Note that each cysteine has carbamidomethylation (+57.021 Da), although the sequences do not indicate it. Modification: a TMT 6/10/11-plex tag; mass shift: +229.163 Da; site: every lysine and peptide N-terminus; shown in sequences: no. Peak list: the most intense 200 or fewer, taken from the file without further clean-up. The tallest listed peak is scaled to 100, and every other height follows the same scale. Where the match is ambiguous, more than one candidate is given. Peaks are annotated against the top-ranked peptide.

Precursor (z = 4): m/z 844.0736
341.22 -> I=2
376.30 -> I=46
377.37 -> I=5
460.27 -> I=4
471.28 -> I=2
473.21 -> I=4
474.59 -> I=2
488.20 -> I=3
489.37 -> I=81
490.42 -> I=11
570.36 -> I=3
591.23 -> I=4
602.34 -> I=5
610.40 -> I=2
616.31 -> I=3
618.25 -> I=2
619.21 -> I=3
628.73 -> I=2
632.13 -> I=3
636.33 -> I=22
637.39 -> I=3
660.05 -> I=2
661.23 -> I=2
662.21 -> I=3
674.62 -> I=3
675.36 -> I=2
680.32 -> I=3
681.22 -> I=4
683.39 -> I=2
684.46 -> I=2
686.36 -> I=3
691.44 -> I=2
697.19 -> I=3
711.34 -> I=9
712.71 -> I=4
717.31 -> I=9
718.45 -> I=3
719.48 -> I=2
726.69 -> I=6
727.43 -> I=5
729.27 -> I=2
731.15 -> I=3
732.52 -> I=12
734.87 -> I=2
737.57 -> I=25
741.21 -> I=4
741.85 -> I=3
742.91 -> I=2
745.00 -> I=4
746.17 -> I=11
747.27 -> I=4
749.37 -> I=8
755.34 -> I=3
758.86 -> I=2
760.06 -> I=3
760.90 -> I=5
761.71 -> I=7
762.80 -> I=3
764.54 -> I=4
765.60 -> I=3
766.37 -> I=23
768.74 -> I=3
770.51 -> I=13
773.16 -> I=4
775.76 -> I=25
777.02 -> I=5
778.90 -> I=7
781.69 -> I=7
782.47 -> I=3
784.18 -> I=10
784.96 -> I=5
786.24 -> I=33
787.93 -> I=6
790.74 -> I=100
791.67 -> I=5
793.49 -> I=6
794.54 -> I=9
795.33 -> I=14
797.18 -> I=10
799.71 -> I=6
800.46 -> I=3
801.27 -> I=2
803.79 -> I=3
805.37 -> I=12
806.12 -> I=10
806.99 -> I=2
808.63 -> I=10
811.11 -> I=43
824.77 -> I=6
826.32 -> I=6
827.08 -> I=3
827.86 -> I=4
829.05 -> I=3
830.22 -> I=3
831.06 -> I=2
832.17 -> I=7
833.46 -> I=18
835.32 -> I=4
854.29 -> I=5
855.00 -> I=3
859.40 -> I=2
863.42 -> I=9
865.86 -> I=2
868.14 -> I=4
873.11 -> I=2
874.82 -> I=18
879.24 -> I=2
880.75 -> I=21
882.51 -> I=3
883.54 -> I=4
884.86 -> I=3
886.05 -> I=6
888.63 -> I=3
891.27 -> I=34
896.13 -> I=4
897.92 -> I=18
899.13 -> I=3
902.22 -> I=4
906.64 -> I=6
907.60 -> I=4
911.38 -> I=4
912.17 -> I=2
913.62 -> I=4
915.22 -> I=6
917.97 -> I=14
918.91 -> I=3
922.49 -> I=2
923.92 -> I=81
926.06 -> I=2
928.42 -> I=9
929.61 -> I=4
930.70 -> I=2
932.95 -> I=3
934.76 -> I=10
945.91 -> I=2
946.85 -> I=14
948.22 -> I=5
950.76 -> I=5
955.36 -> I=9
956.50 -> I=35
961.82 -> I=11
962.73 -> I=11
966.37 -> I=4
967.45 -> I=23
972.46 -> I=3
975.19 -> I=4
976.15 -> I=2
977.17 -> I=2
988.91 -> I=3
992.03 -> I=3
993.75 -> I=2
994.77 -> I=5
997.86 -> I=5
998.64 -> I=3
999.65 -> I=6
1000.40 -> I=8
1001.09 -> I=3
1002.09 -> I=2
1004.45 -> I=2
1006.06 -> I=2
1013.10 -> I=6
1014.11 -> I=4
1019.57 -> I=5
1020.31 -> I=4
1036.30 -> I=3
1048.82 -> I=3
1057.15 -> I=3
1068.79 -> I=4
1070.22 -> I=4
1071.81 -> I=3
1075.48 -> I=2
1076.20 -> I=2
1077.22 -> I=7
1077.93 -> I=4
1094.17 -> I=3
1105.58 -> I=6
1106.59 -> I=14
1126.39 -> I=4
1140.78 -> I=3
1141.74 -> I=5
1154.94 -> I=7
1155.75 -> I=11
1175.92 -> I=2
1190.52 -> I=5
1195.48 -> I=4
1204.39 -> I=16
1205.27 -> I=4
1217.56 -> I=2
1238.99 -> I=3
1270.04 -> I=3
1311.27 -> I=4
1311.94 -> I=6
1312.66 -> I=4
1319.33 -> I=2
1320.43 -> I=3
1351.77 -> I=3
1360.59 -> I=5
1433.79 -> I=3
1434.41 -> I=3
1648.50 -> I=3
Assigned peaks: 376.30 -> y1 | 489.37 -> y2 | 636.33 -> y3 | 737.57 -> y4 | 808.63 -> y5 | 806.12 -> y13²⁺ | 863.42 -> y14²⁺ | 928.42 -> y15²⁺ | 473.21 -> b2 | 602.34 -> b3 | 717.31 -> b4 | 1648.50 -> b11 | 946.85 -> b13²⁺ | 1204.39 -> b18²⁺ | 732.52 -> y12-H2O²⁺ | 786.24 -> b5-H3PO4 | 972.46 -> b7-H3PO4 | 711.34 -> b10-H3PO4²⁺ | 833.46 -> b12-H3PO4²⁺ | 897.92 -> b13-H3PO4²⁺ | 955.36 -> b14-H3PO4²⁺ | 1155.75 -> b18-H3PO4²⁺ | 377.37 -> y1+i | 490.42 -> y2+i | 637.39 -> y3+i | 718.45 -> b4+i
Call: NEEDS(+79.97)EGS(+79.97)S(+79.97)DEDEDEDGVSAATFLK
Certainty: fairly confident
Mods: phosphorylation on S5, phosphorylation on S8 and phosphorylation on S9
Elemental formula: C122[13C]8H202N29[15N]2O67P3
Theoretical neutral mass: 3372.2774 Da
Intensity explained: 27%
Backbone bonds with an ion: 13 of 24
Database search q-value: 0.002
Order not shown by the fragments: N1-E2, S5-D10, D14-V18, S19-A20

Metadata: The sample was obtained from Homo sapiens. Cleaved with trypsin. Measured on Orbitrap Fusion Lumos (CID). Fragment tolerance: 0.5 m/z.